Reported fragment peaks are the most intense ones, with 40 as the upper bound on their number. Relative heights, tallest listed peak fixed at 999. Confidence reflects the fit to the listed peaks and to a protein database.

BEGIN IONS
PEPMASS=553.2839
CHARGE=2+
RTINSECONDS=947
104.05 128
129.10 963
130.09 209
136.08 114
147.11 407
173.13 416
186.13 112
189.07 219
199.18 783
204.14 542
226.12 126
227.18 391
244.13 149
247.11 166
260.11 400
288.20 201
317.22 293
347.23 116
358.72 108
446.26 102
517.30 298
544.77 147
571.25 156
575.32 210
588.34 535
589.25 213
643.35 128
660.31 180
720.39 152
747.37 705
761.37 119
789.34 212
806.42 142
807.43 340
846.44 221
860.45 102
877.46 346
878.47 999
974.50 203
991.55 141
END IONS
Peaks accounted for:
mz,ion
129.10,y1-H2O
130.09,y1-NH3
136.08,imm(Y)
147.11,y1
186.13,y2-H2O
204.14,y2
247.11,a2
317.22,y3
358.72,y7++
446.26,y4
517.30,y5
544.77,precursor-NH3++
571.25,b5-H2O
588.34,y6
660.31,b6
789.34,b7
Call: (pyro)-QYDKAAELGK
Assignment confidence: 99%
Modified residues: cyclisation to pyroglutamate on the N-terminus; Elemental formula: C49H76N12O17; Calculated mass: 1104.5451 Da; Mass error: +7.3 ppm; Matched intensity: 40%; Bonds covered: 7 of 9; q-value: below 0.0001; Protein: Clp protease ClpC (C3Y92_06035, A0A4P6HI48); Residues: 540-549; Measured neutral mass: 1104.553 Da
Probable second peptide in the scan: MGAVGDATDIR, charge 2, m/z 553.27; its peaks: b2 189.07, b3 260.11, y2 288.20, y5 575.32, y7 747.37, y8 846.44, y10 974.50

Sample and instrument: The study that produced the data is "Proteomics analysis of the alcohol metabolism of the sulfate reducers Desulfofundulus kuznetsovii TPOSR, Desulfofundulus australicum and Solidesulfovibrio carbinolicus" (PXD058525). Conditions of this sample: material: cells; genotype: wild type; treatment: electron donor: ethanol; dose: 20 mM; medium: sulfate basal medium with cobalt and vitamin B12; time: mid-exponential phase. Proteolysis: trypsin. Acquisition details: instrument Orbitrap Exploris 480, fragmentation HCD.